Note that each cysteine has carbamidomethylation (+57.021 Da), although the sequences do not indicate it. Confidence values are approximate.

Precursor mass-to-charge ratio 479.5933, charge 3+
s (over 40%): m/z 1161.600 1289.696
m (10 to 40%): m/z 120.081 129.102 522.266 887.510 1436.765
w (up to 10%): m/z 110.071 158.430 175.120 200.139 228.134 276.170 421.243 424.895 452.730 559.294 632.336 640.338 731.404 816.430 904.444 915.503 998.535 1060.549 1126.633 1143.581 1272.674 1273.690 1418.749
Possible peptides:
1. FKTRPEGVPSRY [0.99]
Elemental formula: C65H101N19O18
Monoisotopic mass: 1435.7572 Da
Bond coverage: 6 of 11
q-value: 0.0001
From protein: Lipid A biosynthesis lauroyltransferase (lpxL, P0ACV1)
Organism: Escherichia coli
Precursor neutral mass: 1435.758 Da
Order not fixed by the main ion series: P5-G7, P9-Y12
Fragment matches: 120.081 = imm. F | 276.170 = b2 | 452.730 = y8²⁺ | 522.266 = y4 | 816.430 = b7 | 887.510 = a8 | 904.444 = y8 | 915.503 = b8 | 1060.549 = y9 | 1143.581 = y10-H2O | 1161.600 = y10 | 1272.674 = y11-NH3 | 1289.696 = y11 | 1436.765 = precursor

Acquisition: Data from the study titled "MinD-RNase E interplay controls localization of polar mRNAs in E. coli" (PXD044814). Material from Escherichia coli was analysed. Conditions of this sample: strain: chi1488 (minicell-producing); material: minicells (cell poles); extract: anti-GFP pull-down of MS2-GFP-bound RNA, on-bead tryptic digest. Digestion protease: trypsin. The instrument in this experiment was Q Exactive Plus. Charge deconvolution was applied to those fragments whose charge was readable.